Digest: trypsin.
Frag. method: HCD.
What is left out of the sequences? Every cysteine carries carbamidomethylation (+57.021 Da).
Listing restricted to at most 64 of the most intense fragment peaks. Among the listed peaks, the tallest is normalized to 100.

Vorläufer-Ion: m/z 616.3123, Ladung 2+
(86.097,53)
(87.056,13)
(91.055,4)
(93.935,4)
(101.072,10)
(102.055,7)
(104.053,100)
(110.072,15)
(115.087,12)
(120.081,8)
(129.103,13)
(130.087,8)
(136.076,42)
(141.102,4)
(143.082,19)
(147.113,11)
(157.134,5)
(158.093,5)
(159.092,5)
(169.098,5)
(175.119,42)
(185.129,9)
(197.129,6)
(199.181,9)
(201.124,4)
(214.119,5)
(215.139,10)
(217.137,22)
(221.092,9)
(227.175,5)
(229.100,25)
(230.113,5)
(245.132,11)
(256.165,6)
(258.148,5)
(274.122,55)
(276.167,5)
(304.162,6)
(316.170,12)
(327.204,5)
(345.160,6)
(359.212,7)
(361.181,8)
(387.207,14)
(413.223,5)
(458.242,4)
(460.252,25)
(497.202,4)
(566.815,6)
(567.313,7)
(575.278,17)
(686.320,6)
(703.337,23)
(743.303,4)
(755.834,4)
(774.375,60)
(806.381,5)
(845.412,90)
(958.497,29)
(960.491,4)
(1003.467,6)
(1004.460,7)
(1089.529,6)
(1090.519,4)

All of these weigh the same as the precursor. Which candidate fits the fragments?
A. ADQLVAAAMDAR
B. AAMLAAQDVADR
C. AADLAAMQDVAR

B: AAMLAAQDVADR. Matched b and y fragment ions: 2 for A, 13 for B and 4 for C.

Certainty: secure
Fragment matches: imm(M) 104.053 | y8 845.412 | y7 774.375 | b3 274.122 | imm(L/I) 86.097 | y1 175.119 | y9 958.497 | y4 460.252 | y6 703.337 | internal-ML-CO 217.137 | b2 143.082 | y5 575.278 | b4 387.207 | a2 115.087 | internal-AML 316.170 | internal-ML 245.132 | imm(Q) 101.072 | internal-LA 185.129 | y3 361.181 | a4 359.212 | y10 1089.529 | internal-LAA 256.165 | y1-NH3 158.093 | internal-LA-CO 157.134 | b5 458.242